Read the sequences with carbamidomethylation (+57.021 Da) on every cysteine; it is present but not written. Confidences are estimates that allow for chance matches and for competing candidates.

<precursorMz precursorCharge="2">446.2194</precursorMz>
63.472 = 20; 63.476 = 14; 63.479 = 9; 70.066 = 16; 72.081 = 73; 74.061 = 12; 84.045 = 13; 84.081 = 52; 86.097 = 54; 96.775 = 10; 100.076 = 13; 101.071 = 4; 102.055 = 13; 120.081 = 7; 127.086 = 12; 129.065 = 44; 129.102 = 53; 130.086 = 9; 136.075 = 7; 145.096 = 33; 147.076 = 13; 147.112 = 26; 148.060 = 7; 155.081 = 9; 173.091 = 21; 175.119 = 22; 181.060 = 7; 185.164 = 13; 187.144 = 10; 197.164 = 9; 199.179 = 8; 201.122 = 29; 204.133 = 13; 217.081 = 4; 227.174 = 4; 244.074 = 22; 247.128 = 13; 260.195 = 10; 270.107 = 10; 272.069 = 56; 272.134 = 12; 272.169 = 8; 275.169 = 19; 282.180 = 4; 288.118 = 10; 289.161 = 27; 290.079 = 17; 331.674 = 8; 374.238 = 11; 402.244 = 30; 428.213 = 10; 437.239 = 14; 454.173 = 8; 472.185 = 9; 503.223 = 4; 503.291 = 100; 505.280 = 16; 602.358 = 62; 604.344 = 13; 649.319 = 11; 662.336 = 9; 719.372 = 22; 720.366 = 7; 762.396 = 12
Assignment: ECVTINR
Assignment confidence: 0.99
Chemical formula: C35H62N12O13S; Calculated monoisotopic mass: 890.4280 Da; Error: -4.2 ppm; Matched intensity: 45%; Bonds covered: 6 of 6
Annotated peaks: 72.081 is Imm-V, 74.061 is Imm-T, 84.045 is Imm-E-H2O, 86.097 is Imm-L/I, 102.055 is a1, 175.119 is y1, 201.122 is int VT, 272.069 is b2-H2O, 272.134 is y2-NH3, 289.161 is y2, 290.079 is b2, 402.244 is y3, 472.185 is b4-H2O, 503.291 is y4, 602.358 is y5, 762.396 is y6
Probable co-eluting peptide: ATDVMVAGK (2+, m/z 446.23): 147.112 is y1, 173.091 is b2, 204.133 is y2, 275.169 is y3, 288.118 is b3, 374.238 is y4, 505.280 is y5, 604.344 is y6, 719.372 is y7

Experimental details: Sample details: organism: Synechococcus; treatment: cyanophage infection. Protein cleavage by trypsin. The spectra come from Q Exactive, and fragmentation was by HCD.